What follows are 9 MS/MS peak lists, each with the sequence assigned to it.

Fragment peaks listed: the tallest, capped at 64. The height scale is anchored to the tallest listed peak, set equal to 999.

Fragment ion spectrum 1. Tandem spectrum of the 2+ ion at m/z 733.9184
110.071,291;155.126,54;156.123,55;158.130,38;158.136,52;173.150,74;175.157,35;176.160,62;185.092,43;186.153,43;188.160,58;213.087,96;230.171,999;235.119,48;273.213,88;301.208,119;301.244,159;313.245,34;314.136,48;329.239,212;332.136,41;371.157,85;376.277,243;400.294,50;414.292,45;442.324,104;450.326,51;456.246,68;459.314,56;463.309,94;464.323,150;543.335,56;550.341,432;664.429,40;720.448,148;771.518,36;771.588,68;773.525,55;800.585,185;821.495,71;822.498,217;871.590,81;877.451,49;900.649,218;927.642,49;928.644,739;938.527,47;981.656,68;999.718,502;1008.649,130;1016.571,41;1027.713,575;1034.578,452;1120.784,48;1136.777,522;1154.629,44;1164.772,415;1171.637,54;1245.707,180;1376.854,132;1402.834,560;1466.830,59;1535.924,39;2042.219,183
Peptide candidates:
#1 [TMT6plex]-ALENSSLM[Oxidation]K[TMT6plex], 90%
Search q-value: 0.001 | Measured neutral mass: 1465.822 Da
Fragment matches: 230.171 (tag ion), 376.277 (y1), 301.208 (b1), 273.213 (a1), 1466.830 (precursor), 543.335 (b3), 459.314 (y2-64), 414.292 (b2)

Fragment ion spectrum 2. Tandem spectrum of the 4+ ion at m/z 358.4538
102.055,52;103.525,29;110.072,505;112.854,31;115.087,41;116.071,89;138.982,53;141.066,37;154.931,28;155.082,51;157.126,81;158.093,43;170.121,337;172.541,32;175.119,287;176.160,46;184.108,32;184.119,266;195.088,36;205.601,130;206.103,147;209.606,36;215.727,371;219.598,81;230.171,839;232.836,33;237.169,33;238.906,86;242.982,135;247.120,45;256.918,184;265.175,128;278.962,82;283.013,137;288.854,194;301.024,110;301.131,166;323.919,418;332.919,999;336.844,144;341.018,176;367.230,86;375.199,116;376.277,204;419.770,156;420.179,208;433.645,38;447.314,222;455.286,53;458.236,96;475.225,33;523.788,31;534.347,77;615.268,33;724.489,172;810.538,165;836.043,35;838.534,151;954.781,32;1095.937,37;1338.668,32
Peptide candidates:
#1 [TMT6plex]-HK[TMT6plex]NAM[Oxidation]AER, 98%
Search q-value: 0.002 | Measured neutral mass: 1429.786 Da
Fragment matches: 230.171 (tag ion), 110.072 (imm. H), 175.119 (y1), 184.119 (b1^2), 724.489 (b2), 810.538 (a3), 419.770 (b3^2), 838.534 (b3), 375.199 (y3), 458.236 (y4-64), 367.230 (b1), 455.286 (b4^2), 102.055 (imm. E), 158.093 (y1-17), 523.788 (y7-18^2)

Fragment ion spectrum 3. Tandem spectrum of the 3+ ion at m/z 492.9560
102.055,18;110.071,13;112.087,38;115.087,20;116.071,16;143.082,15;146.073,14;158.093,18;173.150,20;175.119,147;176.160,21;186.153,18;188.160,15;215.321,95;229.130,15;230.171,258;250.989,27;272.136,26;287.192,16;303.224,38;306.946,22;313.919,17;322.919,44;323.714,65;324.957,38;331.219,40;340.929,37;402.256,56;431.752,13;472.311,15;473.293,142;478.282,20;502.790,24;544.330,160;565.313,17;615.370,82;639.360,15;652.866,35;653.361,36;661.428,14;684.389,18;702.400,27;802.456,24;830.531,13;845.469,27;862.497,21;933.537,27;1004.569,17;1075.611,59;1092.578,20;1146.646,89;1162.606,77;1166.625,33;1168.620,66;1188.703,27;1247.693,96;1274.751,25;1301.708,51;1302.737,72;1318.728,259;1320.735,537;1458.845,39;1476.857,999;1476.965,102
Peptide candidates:
#1 [TMT6plex]-TAAAASEK[TMT6plex]NR, 99%
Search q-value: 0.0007 | Measured neutral mass: 1475.846 Da
Fragment matches: 1476.857 (precursor), 230.171 (tag ion), 544.330 (b4), 175.119 (y1), 473.293 (b3), 1146.646 (y9), 615.370 (b5), 1302.737 (b9), 323.714 (y3^2), 1075.611 (y8), 402.256 (b2), 331.219 (b1), 303.224 (a1), 112.087 (imm. R-17), 933.537 (y6), 1188.703 (b8), 702.400 (b6), 845.469 (y5-17), 272.136 (y2-17), 1274.751 (a9), 502.790 (y7^2), 862.497 (y5), 158.093 (y1-17), 102.055 (imm. E), 684.389 (b6-18), 1004.569 (y7), 565.313 (y9-17^2), 431.752 (y5^2)

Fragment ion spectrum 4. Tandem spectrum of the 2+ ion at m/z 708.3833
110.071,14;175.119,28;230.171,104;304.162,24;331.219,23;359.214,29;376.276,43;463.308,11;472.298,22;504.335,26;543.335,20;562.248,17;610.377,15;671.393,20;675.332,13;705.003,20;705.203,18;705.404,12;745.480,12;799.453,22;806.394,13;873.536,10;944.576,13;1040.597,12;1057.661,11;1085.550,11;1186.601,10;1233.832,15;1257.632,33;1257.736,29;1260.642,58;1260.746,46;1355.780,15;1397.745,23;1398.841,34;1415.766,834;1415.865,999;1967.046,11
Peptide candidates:
#1 [TMT6plex]-TMSQEFSK[TMT6plex], 90%
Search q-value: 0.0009 | Measured neutral mass: 1414.752 Da
Fragment matches: 1415.766 (precursor), 230.171 (tag ion), 376.276 (y1), 331.219 (b1), 610.377 (y3), 806.394 (b5), 463.308 (y2), 1085.550 (y7)

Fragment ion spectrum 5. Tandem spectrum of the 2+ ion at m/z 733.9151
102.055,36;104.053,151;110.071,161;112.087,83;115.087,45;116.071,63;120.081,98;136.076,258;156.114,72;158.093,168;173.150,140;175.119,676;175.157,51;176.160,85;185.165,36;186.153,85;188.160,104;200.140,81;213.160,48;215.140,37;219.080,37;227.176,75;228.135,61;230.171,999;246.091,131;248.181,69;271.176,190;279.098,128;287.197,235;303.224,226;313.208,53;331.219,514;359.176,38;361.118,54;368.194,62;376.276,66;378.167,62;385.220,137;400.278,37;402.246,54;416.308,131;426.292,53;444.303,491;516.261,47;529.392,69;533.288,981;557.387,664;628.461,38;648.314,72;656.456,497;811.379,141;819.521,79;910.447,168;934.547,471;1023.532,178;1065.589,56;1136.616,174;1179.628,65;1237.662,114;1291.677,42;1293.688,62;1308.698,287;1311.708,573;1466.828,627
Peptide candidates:
#1 [TMT6plex]-TLLVYDMNLR, 99%
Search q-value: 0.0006 | Measured neutral mass: 1465.816 Da
Fragment matches: 230.171 (tag ion), 533.288 (y4), 175.119 (y1), 557.387 (b3), 1466.828 (precursor), 331.219 (b1), 656.456 (b4), 444.303 (b2), 934.547 (b6), 136.076 (imm. Y), 303.224 (a1), 271.176 (y2-17), 1023.532 (y8), 1136.616 (y9), 910.447 (y7), 158.093 (y1-17), 104.053 (imm. M), 811.379 (y6), 385.220 (y3-17), 416.308 (a2), 246.091 (int(MN)), 279.098 (int(YD)), 112.087 (imm. R-17), 200.140 (int(NL-28)), 819.521 (b5), 227.176 (int(LL)), 648.314 (y5), 529.392 (a3), 1179.628 (b8), 378.167 (int(VYD)), 228.135 (int(NL)), 1065.589 (b7), 361.118 (int(DMN)), 402.246 (y3), 426.292 (b2-18), 213.160 (int(LV)), 516.261 (y4-17), 359.176 (int(MNL)), 628.461 (a4), 185.165 (int(LV-28))

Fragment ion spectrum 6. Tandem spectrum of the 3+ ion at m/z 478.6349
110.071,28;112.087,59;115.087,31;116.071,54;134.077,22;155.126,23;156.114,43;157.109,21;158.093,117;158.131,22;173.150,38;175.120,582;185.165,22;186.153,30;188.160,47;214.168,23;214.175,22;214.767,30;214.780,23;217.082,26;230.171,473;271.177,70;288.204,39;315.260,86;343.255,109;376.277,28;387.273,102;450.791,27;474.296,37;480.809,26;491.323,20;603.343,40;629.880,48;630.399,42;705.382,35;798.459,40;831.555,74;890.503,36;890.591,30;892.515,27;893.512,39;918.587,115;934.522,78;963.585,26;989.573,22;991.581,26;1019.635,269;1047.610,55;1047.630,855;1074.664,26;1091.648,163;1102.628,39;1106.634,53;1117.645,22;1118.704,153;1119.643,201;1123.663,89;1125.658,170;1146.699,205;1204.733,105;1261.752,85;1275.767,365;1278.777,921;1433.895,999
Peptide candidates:
#1 [TMT6plex]-IMK[TMT6plex]SEVLR, 99%
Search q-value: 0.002 | Measured neutral mass: 1432.883 Da
Fragment matches: 1433.895 (precursor), 1047.630 (b5), 175.120 (y1), 230.171 (tag ion), 1019.635 (a5), 1146.699 (b6), 1091.648 (y7), 1118.704 (a6), 158.093 (y1-17), 918.587 (b4), 343.255 (b1), 387.273 (y3), 315.260 (a1), 831.555 (b3), 271.177 (y2-17), 112.087 (imm. R-17), 630.399 (b7^2), 603.343 (y5), 288.204 (y2), 474.296 (b2), 705.382 (int(MK[TMT6plex]SE)), 890.591 (a4), 450.791 (b4-18^2), 480.809 (y6^2), 157.109 (y1-18)

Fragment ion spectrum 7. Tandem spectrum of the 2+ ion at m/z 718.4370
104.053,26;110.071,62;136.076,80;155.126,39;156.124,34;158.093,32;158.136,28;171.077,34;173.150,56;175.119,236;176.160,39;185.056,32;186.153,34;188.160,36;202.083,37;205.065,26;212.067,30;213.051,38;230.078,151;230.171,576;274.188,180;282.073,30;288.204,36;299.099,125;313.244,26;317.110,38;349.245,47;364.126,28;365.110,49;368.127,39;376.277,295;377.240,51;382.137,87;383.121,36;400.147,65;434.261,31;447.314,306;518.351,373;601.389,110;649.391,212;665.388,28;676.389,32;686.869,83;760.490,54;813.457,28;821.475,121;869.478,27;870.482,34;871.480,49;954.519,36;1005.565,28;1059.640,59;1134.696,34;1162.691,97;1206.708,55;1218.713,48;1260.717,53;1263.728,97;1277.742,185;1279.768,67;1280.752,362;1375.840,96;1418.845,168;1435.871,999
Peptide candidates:
#1 [TMT6plex]-FGIEK[TMT6plex]EVR, 90%
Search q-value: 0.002 | Measured neutral mass: 1434.859 Da
Fragment matches: 1435.871 (precursor), 230.171 (tag ion), 175.119 (y1), 274.188 (y2), 1162.691 (b6), 1059.640 (y7), 760.490 (y4), 377.240 (b1), 349.245 (a1), 1134.696 (a6), 158.093 (y1-17), 676.389 (b4), 434.261 (b2)

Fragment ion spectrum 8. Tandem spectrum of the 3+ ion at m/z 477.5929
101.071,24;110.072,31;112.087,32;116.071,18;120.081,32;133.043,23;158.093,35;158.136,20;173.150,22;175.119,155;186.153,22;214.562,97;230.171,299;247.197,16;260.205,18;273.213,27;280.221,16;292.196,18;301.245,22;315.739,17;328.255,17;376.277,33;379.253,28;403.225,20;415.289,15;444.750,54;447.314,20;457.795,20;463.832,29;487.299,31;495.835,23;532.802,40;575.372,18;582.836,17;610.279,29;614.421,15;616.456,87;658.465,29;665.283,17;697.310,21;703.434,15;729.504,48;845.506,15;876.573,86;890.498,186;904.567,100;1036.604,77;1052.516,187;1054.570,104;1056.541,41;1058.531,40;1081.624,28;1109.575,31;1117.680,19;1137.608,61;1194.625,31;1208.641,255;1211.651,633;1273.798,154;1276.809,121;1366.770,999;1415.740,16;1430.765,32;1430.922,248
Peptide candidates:
#1 [TMT6plex]-M[Oxidation]K[TMT6plex]SFC[Carbamidomethyl]QR, 90%
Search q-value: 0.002 | Measured neutral mass: 1429.757 Da
Fragment matches: 230.171 (tag ion), 175.119 (y1), 1054.570 (y6), 904.567 (b4-64), 158.093 (y1-17), 112.087 (imm. R-17), 1430.765 (precursor), 120.081 (imm. F), 610.279 (y4), 101.071 (imm. Q), 133.043 (imm. C(cam)), 697.310 (y5)

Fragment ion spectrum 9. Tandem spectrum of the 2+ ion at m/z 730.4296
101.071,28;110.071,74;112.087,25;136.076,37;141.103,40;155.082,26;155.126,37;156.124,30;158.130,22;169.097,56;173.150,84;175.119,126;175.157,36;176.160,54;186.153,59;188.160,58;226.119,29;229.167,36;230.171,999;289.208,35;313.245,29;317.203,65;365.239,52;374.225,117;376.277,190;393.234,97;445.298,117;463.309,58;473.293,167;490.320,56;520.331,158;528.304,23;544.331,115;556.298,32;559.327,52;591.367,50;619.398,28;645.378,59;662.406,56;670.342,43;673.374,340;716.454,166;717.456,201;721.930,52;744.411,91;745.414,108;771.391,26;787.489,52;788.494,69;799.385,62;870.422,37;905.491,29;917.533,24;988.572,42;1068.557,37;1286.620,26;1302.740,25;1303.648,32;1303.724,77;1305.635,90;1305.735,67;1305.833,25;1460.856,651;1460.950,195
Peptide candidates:
#1 [TMT6plex]-SGVAEAPVGSK[TMT6plex], 99%
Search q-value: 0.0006 | Measured neutral mass: 1458.845 Da
Fragment matches: 230.171 (tag ion), 673.374 (b5), 376.277 (y1), 473.293 (b3), 716.454 (y5), 520.331 (y3), 374.225 (b2), 445.298 (a3), 544.331 (b4), 744.411 (b6), 317.203 (b1), 645.378 (a5), 463.309 (y2), 787.489 (y6), 289.208 (a1), 619.398 (y4)

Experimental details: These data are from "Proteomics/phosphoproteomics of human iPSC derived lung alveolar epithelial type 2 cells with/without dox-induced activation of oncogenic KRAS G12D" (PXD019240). Sample source (organism): Homo sapiens. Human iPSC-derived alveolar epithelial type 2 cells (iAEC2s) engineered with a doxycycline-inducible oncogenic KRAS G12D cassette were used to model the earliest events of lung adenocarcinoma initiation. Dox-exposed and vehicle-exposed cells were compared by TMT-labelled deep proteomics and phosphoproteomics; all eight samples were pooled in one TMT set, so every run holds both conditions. The protease used was trypsin. Acquisition was done on Q Exactive HF-X. Fragment peaks have been charge-reduced to 1+ wherever their charge could be determined.